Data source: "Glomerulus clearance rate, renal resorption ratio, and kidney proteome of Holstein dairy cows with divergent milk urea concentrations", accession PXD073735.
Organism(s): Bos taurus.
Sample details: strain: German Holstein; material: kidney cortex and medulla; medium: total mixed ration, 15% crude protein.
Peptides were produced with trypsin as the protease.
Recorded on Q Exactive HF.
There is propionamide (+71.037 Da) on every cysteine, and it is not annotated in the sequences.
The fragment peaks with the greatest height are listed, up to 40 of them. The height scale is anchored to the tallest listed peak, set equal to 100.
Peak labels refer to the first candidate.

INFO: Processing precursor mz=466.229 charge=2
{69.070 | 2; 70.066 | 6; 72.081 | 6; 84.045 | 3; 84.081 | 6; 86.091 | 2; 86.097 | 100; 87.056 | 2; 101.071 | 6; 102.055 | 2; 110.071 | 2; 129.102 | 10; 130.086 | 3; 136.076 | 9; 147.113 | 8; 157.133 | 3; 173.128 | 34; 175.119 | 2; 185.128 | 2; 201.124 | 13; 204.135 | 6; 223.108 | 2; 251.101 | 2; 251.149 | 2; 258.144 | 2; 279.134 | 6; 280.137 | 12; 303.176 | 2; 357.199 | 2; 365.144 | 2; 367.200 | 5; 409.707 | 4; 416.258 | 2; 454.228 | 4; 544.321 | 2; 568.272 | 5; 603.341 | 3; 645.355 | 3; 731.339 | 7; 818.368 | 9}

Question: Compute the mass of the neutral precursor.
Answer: M = (m/z − 1.00728) × 2 = 930.443 Da.

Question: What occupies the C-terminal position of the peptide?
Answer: K, that is, lysine.

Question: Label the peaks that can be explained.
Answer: y1 +K (147.113) | y2 +G (204.135) | y3 +Y (367.200) | y4 +S (454.228) | y5 +N (568.272) | y6 +Y (731.339) | y7 +S (818.368) | b2 +IS (201.124) | y1-H2O (129.102) | y1-NH3 (130.086) | a2 (173.128) | SY-CO internal (223.108) | SY internal (251.101) | SYN internal (365.144) | imm K-NH3 (84.081) | imm L/I (86.097) | imm N (87.056) | imm Y (136.076)

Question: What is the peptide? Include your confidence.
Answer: {"ISYNSYGK": 0.99}

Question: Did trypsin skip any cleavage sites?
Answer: No missed sites.